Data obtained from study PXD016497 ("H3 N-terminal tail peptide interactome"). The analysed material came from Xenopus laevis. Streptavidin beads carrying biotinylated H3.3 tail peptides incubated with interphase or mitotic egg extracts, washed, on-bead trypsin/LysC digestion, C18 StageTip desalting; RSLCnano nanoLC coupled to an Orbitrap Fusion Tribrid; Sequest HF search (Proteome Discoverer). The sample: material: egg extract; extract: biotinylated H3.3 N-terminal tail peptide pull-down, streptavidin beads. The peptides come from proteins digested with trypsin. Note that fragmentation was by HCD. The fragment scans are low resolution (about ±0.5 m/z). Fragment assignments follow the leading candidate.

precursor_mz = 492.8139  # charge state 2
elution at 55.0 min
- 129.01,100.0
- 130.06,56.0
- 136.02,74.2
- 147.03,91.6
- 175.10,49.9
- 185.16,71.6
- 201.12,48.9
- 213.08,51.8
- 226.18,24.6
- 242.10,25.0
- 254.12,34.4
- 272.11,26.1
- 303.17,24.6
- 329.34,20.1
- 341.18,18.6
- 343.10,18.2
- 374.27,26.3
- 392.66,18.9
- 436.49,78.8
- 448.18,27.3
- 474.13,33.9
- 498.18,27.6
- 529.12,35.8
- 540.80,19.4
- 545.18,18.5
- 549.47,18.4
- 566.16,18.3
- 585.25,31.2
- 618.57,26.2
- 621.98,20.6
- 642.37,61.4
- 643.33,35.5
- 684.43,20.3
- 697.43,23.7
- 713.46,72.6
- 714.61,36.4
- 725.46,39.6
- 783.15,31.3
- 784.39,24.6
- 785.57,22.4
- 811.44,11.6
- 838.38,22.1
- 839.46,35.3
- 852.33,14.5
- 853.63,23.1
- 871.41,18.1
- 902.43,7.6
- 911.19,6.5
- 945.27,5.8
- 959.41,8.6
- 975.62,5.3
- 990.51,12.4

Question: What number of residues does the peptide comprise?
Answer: Residues: 9.

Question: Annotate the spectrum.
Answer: y1 (147.03), y4 (529.12), y5 (642.37), y6 (713.46), y7++ (392.66), y8 (871.41), y8++ (436.49), b2 (201.12), b3 (272.11), b4 (343.10), b7 (725.46), b8 (838.38), y1-H2O (129.01), y2-H2O (242.10), b3-H2O (254.12), a7 (697.43), y6 13C (714.61)

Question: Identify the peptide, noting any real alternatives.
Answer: [Acetyl]-ASAALRILK (confidence 99%)

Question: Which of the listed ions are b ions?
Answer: b2, b3, b4, b7 and b8.